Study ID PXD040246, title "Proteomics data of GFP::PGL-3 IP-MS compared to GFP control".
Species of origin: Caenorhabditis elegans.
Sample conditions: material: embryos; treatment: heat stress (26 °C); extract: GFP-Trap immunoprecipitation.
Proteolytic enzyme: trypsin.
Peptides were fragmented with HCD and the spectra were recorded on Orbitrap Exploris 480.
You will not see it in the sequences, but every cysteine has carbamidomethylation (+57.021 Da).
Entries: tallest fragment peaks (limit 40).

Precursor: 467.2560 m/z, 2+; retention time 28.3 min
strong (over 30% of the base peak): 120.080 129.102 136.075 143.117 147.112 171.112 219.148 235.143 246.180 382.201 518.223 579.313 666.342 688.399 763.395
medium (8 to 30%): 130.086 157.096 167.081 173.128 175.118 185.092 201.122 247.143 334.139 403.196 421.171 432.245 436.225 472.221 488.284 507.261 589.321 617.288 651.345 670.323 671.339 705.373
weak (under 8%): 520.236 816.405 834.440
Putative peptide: VAPSFADVK 99%
Modified residues: none
Formula: C43H68N10O13
Precursor mass error: +0.8 ppm
Explained intensity: 71%
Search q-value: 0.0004
From protein: Zinc metalloproteinase nas-34 (hch-1, Q21059)
Residues: 306-314
Organism: Caenorhabditis elegans
Annotated peaks:
147.112  y(1)+
246.180  y(2)+
432.245  y(4)+
579.313  y(5)+
666.342  y(6)+
763.395  y(7)+
382.201  y(7)++
171.112  b(2)+
129.102  y(1)-H2O+
130.086  y(1)-NH3+
670.323  b(7)-H2O+
143.117  a(2)+
157.096  internal PS-CO
167.081  internal PS-H2O
185.092  internal PS
334.139  internal FAD
403.196  internal APSF
421.171  internal SFAD
518.223  internal PSFAD
617.288  internal PSFADV
120.080  immonium F